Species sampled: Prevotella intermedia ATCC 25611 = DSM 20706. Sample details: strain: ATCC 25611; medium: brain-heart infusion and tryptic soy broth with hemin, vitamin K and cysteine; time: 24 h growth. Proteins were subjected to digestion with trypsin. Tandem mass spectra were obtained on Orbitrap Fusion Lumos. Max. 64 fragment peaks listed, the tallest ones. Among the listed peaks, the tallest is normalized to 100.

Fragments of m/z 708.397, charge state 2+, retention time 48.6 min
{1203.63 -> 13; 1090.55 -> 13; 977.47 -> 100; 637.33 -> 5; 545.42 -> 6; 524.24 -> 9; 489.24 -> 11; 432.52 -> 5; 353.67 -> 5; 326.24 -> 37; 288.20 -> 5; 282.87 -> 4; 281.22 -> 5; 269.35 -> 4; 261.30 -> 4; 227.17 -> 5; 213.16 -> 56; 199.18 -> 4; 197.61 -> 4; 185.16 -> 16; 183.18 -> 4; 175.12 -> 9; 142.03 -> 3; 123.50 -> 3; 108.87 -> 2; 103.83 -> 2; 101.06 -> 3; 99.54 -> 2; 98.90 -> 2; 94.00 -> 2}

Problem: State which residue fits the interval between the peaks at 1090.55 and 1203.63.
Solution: The gap comes to 113.08. The residue that fits is leucine or isoleucine (L/I), residue mass 113.08.

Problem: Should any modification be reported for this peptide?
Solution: No modification to report.

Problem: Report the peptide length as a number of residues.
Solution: 12 residues in total.

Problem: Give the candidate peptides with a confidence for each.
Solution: VLLIPNEISFDR (almost certain, 99%)

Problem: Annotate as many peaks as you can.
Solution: y1 (175.12); a2 (185.16); int(LL-CO) (199.18); b2 (213.16); int(LL) (227.17); b3 (326.24); y8++ (489.24); y4 (524.24); y5 (637.33); y8 (977.47); y9 (1090.55); y10 (1203.63)

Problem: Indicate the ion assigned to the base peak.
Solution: The ion y8 accounts for m/z 977.47: the last 8 residues (PNEISFDR), charge 1+.

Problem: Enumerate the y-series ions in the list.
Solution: y1, y4, y5, y8, y9 and y10.